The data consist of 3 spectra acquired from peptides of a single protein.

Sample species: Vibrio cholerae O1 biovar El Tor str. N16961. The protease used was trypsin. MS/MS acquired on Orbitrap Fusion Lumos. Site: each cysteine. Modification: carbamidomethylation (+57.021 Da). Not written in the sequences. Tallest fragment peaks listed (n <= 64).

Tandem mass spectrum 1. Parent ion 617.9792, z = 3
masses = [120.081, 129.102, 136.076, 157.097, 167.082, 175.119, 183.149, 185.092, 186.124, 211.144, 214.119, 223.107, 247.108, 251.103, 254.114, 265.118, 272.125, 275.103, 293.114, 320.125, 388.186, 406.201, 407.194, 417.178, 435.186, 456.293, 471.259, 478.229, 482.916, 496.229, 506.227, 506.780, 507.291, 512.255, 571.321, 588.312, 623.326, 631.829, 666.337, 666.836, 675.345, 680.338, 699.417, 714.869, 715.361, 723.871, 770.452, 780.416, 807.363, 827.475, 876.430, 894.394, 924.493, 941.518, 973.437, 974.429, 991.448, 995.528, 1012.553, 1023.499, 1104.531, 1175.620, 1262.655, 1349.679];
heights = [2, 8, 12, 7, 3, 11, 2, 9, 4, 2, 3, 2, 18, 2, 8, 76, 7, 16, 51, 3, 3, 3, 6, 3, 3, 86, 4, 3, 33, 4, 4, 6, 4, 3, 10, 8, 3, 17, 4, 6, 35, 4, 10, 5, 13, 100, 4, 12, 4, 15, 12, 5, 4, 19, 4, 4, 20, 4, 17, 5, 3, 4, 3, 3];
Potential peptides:
#1 EYLPSSYANGAKDPIAR - high, 99%
Peak labels:
  136.076 immonium Y
  157.097 PS-CO internal
  167.082 PS-H2O internal
  175.119 y1
  183.149 LP-CO internal
  185.092 PS internal
  211.144 LP internal
  223.107 SY-CO internal
  251.103 SY internal
  254.114 PSS-H2O internal
  265.118 a2
  272.125 PSS internal
  275.103 b2-H2O
  293.114 b2
  388.186 b3-H2O
  406.201 b3
  435.186 PSSY internal
  456.293 y4
  471.259 y9^2
  482.916 y14^3
  506.227 PSSYA internal
  506.780 y10^2
  571.321 y5
  588.312 y11^2
  631.829 y12^2
  666.337 y13-H2O^2
  666.836 y13-NH3^2
  675.345 y13^2
  699.417 y6
  714.869 y14-H2O^2
  715.361 y14-NH3^2
  723.871 y14^2
  770.452 y7
  780.416 y15^2
  827.475 y8
  924.493 y9-NH3
  941.518 y9
  995.528 y10-NH3
  1012.553 y10
  1175.620 y11
  1262.655 y12
  1349.679 y13

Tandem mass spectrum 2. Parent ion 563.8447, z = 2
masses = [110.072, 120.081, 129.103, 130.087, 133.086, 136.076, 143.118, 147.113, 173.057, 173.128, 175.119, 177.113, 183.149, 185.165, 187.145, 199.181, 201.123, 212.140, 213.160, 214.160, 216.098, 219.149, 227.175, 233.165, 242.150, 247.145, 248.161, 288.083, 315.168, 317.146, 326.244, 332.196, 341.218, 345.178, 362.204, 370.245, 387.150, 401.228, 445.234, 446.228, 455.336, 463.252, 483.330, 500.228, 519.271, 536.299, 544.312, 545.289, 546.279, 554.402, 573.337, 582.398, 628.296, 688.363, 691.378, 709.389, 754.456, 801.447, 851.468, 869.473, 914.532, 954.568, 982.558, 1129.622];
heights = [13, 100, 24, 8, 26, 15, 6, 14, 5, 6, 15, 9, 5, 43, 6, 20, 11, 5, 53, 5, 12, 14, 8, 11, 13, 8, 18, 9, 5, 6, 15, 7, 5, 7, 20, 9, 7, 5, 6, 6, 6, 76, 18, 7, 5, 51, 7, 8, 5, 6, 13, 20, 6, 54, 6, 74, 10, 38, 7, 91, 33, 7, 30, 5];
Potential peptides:
#1 VLLIDGALNAK - high, 99%
Peak labels:
  129.103 y1-H2O
  130.087 y1-NH3
  147.113 y1
  185.165 a2
  201.123 y2-NH3
  213.160 b2
  242.150 GAL internal
  315.168 y3-NH3
  326.244 b3
  332.196 y3
  401.228 y8^2
  573.337 y6
  688.363 y7
  801.447 y8
  914.532 y9
Probable co-eluting peptide: KIQIVGDDLFVTNTK, charge 3, m/z 564.32; its peaks: y2 248.161, y3 362.204, b3 370.245, y4 463.252, b4 483.330, b5 582.398, y6 709.389, b8 869.473, b9 982.558, b10 1129.622

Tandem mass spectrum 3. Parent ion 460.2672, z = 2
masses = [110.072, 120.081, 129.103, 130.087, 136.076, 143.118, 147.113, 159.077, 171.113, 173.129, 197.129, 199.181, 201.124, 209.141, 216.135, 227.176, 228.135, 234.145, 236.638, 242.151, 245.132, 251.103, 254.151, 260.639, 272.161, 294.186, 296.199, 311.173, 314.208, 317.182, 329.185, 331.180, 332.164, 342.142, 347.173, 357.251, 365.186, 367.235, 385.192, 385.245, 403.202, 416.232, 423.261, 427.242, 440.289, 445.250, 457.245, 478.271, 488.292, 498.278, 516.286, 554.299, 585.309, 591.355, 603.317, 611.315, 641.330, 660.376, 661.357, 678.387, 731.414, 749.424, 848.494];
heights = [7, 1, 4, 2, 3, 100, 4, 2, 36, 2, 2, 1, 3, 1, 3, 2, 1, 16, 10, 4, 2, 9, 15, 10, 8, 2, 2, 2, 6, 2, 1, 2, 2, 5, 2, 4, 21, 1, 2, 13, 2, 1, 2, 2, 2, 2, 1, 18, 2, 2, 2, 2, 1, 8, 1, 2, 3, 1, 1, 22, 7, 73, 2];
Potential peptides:
#1 AVASILMSK - high, 99%
Peak labels:
  129.103 y1-H2O
  130.087 y1-NH3
  143.118 a2
  147.113 y1
  159.077 AS internal
  171.113 b2
  173.129 SI-CO internal
  199.181 IL-CO internal
  201.124 SI internal
  216.135 y2-H2O
  227.176 IL internal
  234.145 y2
  242.151 b3
  245.132 LM internal
  254.151 ASI-H2O internal
  272.161 ASI internal
  296.199 SIL-H2O internal
  311.173 b4-H2O
  314.208 SIL internal
  329.185 b4
  331.180 y6-NH3^2
  332.164 LMS internal
  347.173 y3-H2O
  365.186 y3
  385.245 ASIL internal
  416.232 y8-NH3^2
  445.250 SILM internal
  478.271 y4
  591.355 y5
  660.376 y6-H2O
  661.357 y6-NH3
  678.387 y6
  731.414 y7-H2O
  749.424 y7
  848.494 y8

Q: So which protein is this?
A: Aldehyde-alcohol dehydrogenase (VC_2033, Q9KQG5).

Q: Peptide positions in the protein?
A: AVASILMSK (230-238), VLLIDGALNAK (285-295), EYLPSSYANGAKDPIAR (683-699).

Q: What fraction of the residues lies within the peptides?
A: Coverage = 37/894 residues = 4%.